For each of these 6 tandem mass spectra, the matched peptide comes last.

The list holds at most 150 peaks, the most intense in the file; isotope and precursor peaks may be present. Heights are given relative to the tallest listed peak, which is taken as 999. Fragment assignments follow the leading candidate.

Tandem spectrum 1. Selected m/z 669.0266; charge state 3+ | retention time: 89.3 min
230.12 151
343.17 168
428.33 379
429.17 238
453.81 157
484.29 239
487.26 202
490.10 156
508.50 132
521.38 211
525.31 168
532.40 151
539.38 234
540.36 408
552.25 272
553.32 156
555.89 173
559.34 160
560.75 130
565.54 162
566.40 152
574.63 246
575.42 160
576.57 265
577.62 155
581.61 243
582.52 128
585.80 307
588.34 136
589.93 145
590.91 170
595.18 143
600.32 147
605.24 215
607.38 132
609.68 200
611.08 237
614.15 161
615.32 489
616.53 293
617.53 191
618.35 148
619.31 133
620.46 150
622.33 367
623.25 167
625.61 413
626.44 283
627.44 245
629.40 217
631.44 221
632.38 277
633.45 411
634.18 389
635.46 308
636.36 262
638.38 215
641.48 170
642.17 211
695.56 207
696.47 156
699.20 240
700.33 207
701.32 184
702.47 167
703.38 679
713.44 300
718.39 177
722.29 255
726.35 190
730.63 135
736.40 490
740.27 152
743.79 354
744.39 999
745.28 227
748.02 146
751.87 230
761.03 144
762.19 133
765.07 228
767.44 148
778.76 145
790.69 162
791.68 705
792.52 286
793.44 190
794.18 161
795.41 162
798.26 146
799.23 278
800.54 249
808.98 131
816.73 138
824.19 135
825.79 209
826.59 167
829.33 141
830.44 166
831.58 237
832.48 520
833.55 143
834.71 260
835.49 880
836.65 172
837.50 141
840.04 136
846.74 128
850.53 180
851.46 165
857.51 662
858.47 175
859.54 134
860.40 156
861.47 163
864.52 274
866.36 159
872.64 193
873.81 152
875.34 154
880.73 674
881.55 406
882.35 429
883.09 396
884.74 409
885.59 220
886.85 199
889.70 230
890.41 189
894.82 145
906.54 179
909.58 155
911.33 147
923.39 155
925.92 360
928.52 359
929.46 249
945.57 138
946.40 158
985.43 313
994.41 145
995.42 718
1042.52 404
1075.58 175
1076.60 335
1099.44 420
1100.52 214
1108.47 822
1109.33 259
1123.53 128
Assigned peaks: y_6 744.39, b_8 835.49, y_7 857.51, b_7 736.40, y_5 615.32, b_18(2+) 882.35, y_11 1099.44, y_10 1042.52, b_19(2+) 925.92, y_8 928.52, y_9 985.43, y_13(2+) 635.46, y_12(2+) 585.80, y_8 isotope 929.46, y_4 484.29, b_12(2+) 539.38, y_6 isotope 745.28, b_14(2+) 631.44, y_11 isotope 1100.52, y_6-H2O 726.35, b_9 906.54, b_7-H2O 718.39, y_7 isotope 858.47, b_8 isotope 836.65
Top candidate: AIK[+8.0142]NDSVVAGGGAIEMELSK[+8.0142]
Match confidence: 0.99
PTMs: a heavy SILAC label on K3 and a heavy SILAC label on K20
Formula: C72[13C]12H145N19[15N]4O30S
Mass error: +2.4 ppm
Share of listed intensity explained: 24%
Bond coverage: 12 of 19
Species: Homo sapiens

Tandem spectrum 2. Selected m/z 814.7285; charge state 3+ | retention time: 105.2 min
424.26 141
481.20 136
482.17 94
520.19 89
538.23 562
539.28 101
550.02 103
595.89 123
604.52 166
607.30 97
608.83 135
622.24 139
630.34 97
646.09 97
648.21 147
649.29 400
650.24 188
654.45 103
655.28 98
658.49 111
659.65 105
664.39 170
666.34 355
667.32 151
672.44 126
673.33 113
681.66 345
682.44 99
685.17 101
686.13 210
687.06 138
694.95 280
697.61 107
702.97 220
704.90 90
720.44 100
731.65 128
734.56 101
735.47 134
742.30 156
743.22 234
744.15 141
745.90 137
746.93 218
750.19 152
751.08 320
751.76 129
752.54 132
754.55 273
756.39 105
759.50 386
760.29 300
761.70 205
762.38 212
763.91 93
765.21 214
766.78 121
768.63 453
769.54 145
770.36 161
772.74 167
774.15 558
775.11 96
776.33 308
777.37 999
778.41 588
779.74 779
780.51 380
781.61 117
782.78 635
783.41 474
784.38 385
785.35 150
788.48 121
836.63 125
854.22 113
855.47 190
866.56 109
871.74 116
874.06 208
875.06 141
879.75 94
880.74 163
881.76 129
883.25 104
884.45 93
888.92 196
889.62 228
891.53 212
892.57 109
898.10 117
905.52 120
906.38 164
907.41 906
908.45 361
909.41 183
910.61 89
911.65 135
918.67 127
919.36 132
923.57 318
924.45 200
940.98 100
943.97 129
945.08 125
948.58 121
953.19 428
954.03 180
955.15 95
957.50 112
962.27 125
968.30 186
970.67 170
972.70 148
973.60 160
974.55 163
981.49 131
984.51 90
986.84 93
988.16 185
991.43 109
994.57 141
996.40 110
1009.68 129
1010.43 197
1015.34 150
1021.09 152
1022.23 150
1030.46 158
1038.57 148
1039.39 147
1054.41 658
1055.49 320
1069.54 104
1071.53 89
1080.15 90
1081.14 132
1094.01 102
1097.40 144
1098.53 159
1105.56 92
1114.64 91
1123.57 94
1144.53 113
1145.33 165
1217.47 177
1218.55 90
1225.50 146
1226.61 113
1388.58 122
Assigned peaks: y_9 907.41, y_10 1054.41, y_6 538.23, b_12(2+) 768.63, b_15(2+) 953.19, b_12-H2O(2+) 759.50, y_9 isotope 908.45, y_7 666.34, y_10 isotope 1055.49, b_11(2+) 694.95, b_14(2+) 888.92, b_7 855.47, b_8 968.30, y_11 1217.47, y_7 isotope 667.32, b_18(2+) 1038.57, b_10 1225.50, b_9 1097.40, y_4 424.26, y_5 481.20, b_16(2+) 981.49, b_11 1388.58, b_20(2+) 1144.53, b_10 isotope 1226.61, y_6 isotope 539.28, y_11 isotope 1218.55
Top candidate: TK[+8.0142]IDC[+57.0215]DNLEQYFIQQGGGPDK[+8.0142]
Match confidence: 0.99
PTMs: a heavy SILAC label on K2, carbamidomethylation on C5 and a heavy SILAC label on K21
Formula: C92[13C]12H160N24[15N]4O37S
Mass error: +5.4 ppm
Share of listed intensity explained: 24%
Bond coverage: 12 of 20
Species: Homo sapiens

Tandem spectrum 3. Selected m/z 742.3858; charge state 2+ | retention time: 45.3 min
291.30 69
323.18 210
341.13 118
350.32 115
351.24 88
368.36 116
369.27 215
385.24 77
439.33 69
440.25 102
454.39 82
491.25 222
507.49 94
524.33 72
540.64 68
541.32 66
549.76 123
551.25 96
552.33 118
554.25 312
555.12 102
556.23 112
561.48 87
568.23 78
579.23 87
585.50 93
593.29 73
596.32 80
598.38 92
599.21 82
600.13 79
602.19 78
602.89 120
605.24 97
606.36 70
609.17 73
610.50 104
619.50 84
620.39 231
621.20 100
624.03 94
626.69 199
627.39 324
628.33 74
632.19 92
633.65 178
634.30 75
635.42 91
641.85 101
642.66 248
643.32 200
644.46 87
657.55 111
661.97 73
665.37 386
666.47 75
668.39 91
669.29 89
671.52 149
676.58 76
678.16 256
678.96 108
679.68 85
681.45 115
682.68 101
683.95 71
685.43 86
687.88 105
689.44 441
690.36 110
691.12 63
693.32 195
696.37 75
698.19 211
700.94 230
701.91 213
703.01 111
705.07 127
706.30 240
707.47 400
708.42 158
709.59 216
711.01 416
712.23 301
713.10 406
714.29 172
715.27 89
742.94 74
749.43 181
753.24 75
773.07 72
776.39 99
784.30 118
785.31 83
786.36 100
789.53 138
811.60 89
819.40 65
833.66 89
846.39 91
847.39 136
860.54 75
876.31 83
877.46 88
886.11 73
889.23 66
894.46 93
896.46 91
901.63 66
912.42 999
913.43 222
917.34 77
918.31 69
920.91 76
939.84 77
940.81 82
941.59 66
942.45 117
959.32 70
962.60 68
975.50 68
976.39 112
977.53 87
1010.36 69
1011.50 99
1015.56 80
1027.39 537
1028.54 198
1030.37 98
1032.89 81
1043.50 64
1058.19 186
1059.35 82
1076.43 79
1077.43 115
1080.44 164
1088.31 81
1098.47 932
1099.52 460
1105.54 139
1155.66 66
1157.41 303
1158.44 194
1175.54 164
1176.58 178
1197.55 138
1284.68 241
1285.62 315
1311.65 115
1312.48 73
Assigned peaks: y_7 912.42, y_9 1098.47, y_8 1027.39, y_9 isotope 1099.52, b_12(2+) 665.37, b_6-H2O 554.25, y_11 1284.68, y_5 620.39, y_4 491.25, y_7 isotope 913.43, y_8 isotope 1028.54, y_6 749.43, y_9-H2O 1080.44, y_10 1197.55, y_5 isotope 621.20, y_7-H2O 894.46, b_10-H2O 1076.43, y_8-NH3 1010.36, y_2 291.30
Top candidate: QASVADYEETVK[+8.0142]K[+8.0142]
Match confidence: 0.99
PTMs: a heavy SILAC label on K12 and a heavy SILAC label on K13
Formula: C51[13C]12H102N12[15N]4O24
Mass error: +2.3 ppm
Share of listed intensity explained: 26%
Bond coverage: 10 of 12
Species: Homo sapiens

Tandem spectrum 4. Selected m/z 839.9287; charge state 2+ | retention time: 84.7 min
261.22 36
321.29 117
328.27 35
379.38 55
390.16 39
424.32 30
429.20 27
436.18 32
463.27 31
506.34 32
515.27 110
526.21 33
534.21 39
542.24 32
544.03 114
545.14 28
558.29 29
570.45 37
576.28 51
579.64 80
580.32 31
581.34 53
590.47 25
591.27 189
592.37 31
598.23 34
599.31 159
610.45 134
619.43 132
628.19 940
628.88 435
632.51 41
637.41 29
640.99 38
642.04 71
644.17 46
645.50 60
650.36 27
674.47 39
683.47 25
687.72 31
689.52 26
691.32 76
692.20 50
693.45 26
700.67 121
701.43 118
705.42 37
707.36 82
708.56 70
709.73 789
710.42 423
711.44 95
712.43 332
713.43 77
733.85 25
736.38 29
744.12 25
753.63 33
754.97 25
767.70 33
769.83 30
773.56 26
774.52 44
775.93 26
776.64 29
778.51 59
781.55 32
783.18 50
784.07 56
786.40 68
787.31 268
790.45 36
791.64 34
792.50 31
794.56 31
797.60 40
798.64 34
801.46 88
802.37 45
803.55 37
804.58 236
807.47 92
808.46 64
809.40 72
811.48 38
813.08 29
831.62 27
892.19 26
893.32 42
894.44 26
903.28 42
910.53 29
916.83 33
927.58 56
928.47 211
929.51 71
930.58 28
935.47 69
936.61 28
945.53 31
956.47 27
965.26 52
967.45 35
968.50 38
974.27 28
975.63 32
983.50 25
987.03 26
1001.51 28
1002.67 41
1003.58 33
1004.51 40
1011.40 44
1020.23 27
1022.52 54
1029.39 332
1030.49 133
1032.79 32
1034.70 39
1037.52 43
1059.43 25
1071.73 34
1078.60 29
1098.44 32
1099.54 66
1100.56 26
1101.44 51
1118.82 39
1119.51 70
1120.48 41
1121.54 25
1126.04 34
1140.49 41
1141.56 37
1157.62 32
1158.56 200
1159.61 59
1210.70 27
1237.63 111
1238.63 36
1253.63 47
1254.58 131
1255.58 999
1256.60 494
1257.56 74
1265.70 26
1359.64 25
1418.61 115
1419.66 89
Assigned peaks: y_10 1255.58, y_10(2+) 628.19, y_11(2+) 709.73, y_10 isotope 1256.60, y_5 712.43, y_8 1029.39, y_7 928.47, y_9 1158.56, y_4 599.31, y_8 isotope 1030.49, y_10-H2O(2+) 619.43, y_2 321.29, y_11 1418.61, y_10-H2O 1237.63, y_8(2+) 515.27, y_11 isotope 1419.66, y_9(2+) 579.64, y_5 isotope 713.43, y_6-H2O 809.40, y_7 isotope 929.51, y_9 isotope 1159.61, y_4-H2O 581.34, b_2 261.22, b_8 967.45, y_3 436.18, b_5 650.36
Top candidate: IFYPETTDIYDR[+10.0083]K[+8.0142]
Match confidence: 0.99
PTMs: a heavy SILAC label on R12 and a heavy SILAC label on K13
Formula: C65[13C]12H113N11[15N]6O24
Mass error: +3.5 ppm
Share of listed intensity explained: 47%
Bond coverage: 9 of 12
Species: Homo sapiens

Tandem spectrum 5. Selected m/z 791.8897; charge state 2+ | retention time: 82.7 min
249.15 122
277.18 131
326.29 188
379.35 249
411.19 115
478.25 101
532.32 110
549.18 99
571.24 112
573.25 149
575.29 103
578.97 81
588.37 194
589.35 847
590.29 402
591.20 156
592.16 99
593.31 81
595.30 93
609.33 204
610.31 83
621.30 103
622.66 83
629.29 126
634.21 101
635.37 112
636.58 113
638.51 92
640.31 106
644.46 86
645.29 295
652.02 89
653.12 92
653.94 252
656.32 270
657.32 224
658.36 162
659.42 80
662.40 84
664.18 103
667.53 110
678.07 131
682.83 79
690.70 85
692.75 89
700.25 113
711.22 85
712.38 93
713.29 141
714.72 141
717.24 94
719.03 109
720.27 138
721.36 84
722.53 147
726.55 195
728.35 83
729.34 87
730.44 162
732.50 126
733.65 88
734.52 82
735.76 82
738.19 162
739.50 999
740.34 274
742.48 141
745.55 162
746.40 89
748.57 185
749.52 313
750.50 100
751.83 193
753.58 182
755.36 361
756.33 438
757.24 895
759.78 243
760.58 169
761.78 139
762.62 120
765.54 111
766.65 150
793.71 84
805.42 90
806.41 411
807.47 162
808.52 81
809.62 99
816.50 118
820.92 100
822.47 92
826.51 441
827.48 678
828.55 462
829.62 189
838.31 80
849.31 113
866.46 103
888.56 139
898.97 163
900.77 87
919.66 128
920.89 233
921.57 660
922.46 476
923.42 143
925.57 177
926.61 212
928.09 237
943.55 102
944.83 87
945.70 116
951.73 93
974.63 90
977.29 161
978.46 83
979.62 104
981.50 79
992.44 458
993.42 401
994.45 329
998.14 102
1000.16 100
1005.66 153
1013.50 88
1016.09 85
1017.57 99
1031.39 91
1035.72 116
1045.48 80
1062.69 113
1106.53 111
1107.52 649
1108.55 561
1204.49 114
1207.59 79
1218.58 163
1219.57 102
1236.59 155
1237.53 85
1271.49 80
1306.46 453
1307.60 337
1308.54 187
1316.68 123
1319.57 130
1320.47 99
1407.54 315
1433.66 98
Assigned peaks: y_5 589.35, y_8 921.57, y_10 1107.52, y_10 isotope 1108.55, y_8 isotope 922.46, y_9 992.44, y_12 1306.46, y_7 806.41, y_5 isotope 590.29, y_12 isotope 1307.60, y_6 749.52, b_6-NH3 645.29, y_3 379.35, y_7 isotope 807.47, b_5-H2O 573.25, b_2 277.18, b_12 1319.57, a_2 249.15, b_11 1204.49, a_6 634.21, y_6 isotope 750.50, b_12 isotope 1320.47, b_6 662.40
Top candidate: LYAQDADGC[+57.0215]PIDIK[+4.0251]
Match confidence: 0.99
PTMs: carbamidomethylation on C9 and a SILAC label on K14
Formula: C68H103[2H]4N17O24S
Mass error: +0.1 ppm
Share of listed intensity explained: 27%
Bond coverage: 9 of 13
Species: Homo sapiens

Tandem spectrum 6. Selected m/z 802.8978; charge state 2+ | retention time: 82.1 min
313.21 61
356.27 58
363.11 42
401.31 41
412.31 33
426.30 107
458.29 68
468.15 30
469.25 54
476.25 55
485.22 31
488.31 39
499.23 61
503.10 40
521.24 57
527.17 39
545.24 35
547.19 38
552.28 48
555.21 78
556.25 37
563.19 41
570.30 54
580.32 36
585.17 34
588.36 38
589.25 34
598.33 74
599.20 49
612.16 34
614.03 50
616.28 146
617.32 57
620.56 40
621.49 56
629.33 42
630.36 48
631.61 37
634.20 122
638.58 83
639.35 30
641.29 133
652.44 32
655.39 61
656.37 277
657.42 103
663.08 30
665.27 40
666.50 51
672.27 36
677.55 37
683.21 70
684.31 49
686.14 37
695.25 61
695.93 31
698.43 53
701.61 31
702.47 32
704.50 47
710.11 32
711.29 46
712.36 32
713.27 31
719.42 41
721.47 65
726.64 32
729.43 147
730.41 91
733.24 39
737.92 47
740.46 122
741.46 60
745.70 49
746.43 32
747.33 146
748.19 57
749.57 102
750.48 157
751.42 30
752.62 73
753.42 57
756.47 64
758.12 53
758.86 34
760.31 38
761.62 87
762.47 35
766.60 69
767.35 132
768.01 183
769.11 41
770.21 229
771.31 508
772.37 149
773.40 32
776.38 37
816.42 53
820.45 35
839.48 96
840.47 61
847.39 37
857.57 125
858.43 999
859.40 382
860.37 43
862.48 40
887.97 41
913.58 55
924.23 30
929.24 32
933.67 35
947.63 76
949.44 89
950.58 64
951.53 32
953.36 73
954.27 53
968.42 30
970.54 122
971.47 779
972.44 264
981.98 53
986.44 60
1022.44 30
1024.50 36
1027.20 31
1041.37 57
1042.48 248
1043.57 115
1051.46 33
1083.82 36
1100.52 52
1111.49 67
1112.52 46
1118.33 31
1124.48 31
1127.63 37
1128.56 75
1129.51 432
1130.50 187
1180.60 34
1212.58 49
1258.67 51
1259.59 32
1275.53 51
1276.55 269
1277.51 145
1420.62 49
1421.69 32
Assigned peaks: y_7 858.43, y_8 971.47, y_6 771.31, y_10 1129.51, y_7 isotope 859.40, y_5 656.37, y_11 1276.55, y_8 isotope 972.44, y_9 1042.48, y_10 isotope 1130.50, y_14-H2O(2+) 750.48, y_6 isotope 772.37, b_7-H2O 616.28, b_8 747.33, y_11 isotope 1277.51, b_7 634.20, y_9 isotope 1043.57, y_3 426.30, y_5 isotope 657.42, b_10 949.44, y_4 555.21, y_10-H2O 1111.49, b_10 isotope 950.58, y_2 313.21, b_8 isotope 748.19, b_7-H2O isotope 617.32, b_5 476.25, b_9-H2O 816.42, b_14 1420.62, b_6 563.19, y_4 isotope 556.25, y_9-H2O 1024.50, b_6-H2O 545.24, b_14 isotope 1421.69
Top candidate: SGAIM[+15.9949]SALSDTEIQR[+10.0083]
Match confidence: 0.99
PTMs: oxidation on M5 and a heavy SILAC label on R15
Formula: C58[13C]6H111N15[15N]4O26S
Mass error: +3.7 ppm
Share of listed intensity explained: 51%
Bond coverage: 11 of 14

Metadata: Species of origin: Homo sapiens. Recorded for this sample: strain: RPE-1; material: cell lysate; extract: GFP nanotrap immunoprecipitation; silac channels: GFP (light), GFP-SNX3 (medium), GFP-SNX12 (heavy). enzyme=trypsin. Fragmentation: CID; instrument: LTQ Orbitrap Velos. The fragment scans are low resolution (about ±0.5 m/z).